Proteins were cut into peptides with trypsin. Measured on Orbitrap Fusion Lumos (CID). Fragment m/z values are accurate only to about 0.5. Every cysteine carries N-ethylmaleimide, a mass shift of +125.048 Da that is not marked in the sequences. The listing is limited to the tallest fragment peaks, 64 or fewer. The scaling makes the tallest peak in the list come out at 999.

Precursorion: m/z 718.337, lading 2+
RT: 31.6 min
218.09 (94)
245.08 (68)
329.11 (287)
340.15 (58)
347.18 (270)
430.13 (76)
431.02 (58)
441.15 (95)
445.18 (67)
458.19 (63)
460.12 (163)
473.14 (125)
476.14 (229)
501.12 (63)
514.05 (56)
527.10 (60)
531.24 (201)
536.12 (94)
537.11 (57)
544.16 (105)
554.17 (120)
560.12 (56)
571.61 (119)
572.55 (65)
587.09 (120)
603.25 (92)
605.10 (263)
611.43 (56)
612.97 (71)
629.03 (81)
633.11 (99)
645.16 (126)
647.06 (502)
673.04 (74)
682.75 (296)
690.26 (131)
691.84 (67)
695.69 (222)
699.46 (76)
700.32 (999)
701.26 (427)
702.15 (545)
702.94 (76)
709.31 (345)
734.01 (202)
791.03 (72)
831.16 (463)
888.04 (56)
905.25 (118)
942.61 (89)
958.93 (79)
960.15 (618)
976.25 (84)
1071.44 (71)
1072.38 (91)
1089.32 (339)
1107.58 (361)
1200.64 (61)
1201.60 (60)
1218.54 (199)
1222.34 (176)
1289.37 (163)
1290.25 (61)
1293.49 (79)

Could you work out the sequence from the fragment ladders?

Taking the precursor at m/z 718.337 with its charge of 2+, we get a neutral mass of 1434.659 Da.

y-ion ladder, read starting at the C-terminus, from H2O plus a proton (19.018):
y2 218.09: +199.07 = a gap that could be A + K/Q
y3 347.18: +129.09 = E
y4 460.12: +112.94 = L/I
y5 531.24: +71.12 = A
y6 645.16: +113.92 = N
y7 702.15: +56.99 = G
y8 831.16: +129.01 = E
y9 960.15: +128.99 = E
y10 1107.58: +147.43 = F
y11 1222.34: +114.76 = D
y12 1293.49: +71.15 = A
Spacing between the final y ion and MH+: 142.18 = tentatively A + A

Reading the b ions from the N-terminus, with a proton (1.007) as the start:
b? 476.14: +475.13 = a stretch that the mass alone does not identify
b? 605.10: +128.96 = E
b? 734.01: +128.91 = E
b? 791.03: +57.02 = G
b? 905.25: +114.22 = N
b? 976.25: +71.00 = A
b? 1089.32: +113.07 = L/I
b? 1218.54: +129.22 = E
b? 1289.37: +70.83 = A
Subtract the last b ion from the whole peptide (MH+, less water): 128.29 = K/Q

Sequence with mass gaps: {142.18}ADFEEGNALEA(K/Q). Mass does not tell L from I, so L stands for either.

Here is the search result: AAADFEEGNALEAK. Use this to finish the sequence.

142.18: AA, 142.074 by calculation
Whole peptide: calculated 1434.663 Da, measured 1434.659.

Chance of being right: 99%
What each peak is: y2 (218.09), b4 or y3-H2O (329.11), y3 (347.18), b5-H2O (458.19), y4 (460.12), b5 (476.14), y5-NH3 (514.05), y5 (531.24), y10^2 (554.17), b6-H2O (587.09), b6 (605.10), y6 (645.16), y12^2 (647.06), y13^2 (682.75), y7 (702.15), p-H2O^2 (709.31), b7 (734.01), b8 (791.03), y8 (831.16), b9-NH3 (888.04), b9 (905.25), y9 (960.15), b10 (976.25), b11-H2O (1071.44), b11-NH3 (1072.38), b11 (1089.32), y10 (1107.58), b12 (1218.54), y11 (1222.34), b13 (1289.37), b13 M+1 (1290.25), y12 (1293.49)